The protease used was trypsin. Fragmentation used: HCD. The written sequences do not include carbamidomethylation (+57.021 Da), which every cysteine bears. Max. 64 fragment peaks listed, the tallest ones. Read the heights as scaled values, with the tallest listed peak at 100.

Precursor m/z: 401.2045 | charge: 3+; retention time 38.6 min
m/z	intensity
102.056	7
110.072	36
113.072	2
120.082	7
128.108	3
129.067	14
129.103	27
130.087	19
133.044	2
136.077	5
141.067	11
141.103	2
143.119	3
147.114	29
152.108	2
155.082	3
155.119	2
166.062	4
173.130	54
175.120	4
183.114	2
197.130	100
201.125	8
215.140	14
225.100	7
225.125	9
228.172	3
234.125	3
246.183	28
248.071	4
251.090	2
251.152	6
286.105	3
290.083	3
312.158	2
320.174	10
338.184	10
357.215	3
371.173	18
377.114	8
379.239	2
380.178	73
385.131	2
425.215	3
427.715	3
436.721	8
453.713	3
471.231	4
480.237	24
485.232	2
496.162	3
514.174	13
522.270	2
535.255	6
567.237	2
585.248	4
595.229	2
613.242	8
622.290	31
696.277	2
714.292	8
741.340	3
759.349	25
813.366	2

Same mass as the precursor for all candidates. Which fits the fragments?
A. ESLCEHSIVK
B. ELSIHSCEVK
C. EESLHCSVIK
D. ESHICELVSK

Candidate B. b and y ions that find a matching peak: 3 for A, 8 for B, 1 for C and 1 for D.

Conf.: 99%
Peaks accounted for: 380.18 [y6++]; 173.13 [int(LS-CO)]; 110.07 [Imm-H]; 622.29 [y5]; 147.11 [y1]; 246.18 [y2]; 129.10 [y1-H2O]; 759.35 [y6]; 480.24 [y8++]; 130.09 [y1-NH3]; 371.17 [y6-H2O++]; 215.14 [a2]; 514.17 [int(HSCE)]; 320.17 [int(SIH-H2O)]; 338.18 [int(SIH)]; 225.13 [b2-H2O]; 436.72 [y7++]; 377.11 [int(SCE)]; 201.13 [int(LS)]; 102.06 [a1]; 225.10 [int(HS)]; 535.26 [y4]; 251.15 [int(IH)]; 248.07 [int(SC)]; 471.23 [y8-H2O++]; 741.34 [y6-H2O]; 427.72 [y7-H2O++]; 357.22 [y3-H2O]; 228.17 [y2-H2O]; 290.08 [int(CE)]; 425.22 [int(SIHS)]; 133.04 [Imm-C(cam)]; 312.16 [b3-H2O]; 385.13 [int(HSC)]; 183.11 [int(LS-H2O)]